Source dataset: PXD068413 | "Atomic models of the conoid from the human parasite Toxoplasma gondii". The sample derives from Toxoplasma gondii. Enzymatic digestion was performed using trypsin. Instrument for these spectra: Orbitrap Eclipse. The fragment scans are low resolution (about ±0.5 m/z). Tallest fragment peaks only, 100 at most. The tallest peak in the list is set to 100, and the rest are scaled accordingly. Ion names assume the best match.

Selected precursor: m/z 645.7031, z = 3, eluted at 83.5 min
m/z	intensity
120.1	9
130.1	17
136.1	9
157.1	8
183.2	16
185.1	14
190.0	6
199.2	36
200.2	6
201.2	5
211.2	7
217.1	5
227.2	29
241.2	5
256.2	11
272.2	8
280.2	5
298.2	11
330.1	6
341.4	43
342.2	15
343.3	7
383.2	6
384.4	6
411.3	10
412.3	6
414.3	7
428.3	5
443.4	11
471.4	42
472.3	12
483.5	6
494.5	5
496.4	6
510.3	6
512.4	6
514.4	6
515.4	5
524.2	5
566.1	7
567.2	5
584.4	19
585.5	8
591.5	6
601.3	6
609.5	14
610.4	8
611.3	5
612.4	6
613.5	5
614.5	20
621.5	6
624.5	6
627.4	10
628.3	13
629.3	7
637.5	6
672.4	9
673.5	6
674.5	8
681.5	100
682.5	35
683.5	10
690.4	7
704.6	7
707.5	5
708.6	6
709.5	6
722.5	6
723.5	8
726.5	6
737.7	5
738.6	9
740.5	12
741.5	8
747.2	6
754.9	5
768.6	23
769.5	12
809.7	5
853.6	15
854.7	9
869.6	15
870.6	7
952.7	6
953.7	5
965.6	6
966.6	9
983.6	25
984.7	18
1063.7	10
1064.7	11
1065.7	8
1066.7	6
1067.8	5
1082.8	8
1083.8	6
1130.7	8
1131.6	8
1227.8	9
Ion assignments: y2 at 272.2 | y4 at 414.3 | y5 at 471.4 | y6 at 584.4 | y7 at 681.5 | y7 2+ at 341.4 | y8 at 768.6 | y9 at 869.6 | y10 at 983.6 | y11 at 1082.8 | y15 2+ at 747.2 | b2 at 227.2 | b4 at 443.4 | b6 at 627.4 | b7 at 740.5 | b8 at 853.6 | b9 at 952.7 | b12 2+ at 628.3 | y10-H2O at 965.6 | y10-NH3 at 966.6 | y11-H2O at 1064.7 | b6-H2O at 609.5 | b7-H2O at 722.5 | a2 at 199.2 | y5 isotope at 472.3 | y6 isotope at 585.5 | y7 isotope at 682.5 | y8 isotope at 769.5 | b8 isotope at 854.7 | y9 isotope at 870.6 | y10 isotope at 984.7 | y11-H2O isotope at 1065.7 | y11 isotope at 1083.8
Call: ILDTPSLLVNTSPIGAAPR
Posterior probability: 99%
Elemental formula: C86H147N23O27; From protein: Rab18/RabC-family small GTPase (TGME49_313190, A0A125YME8); Residues: 175-193; Organism: Toxoplasma gondii; Residues the ladder does not order: D3-T4, P5-S6, P18-R19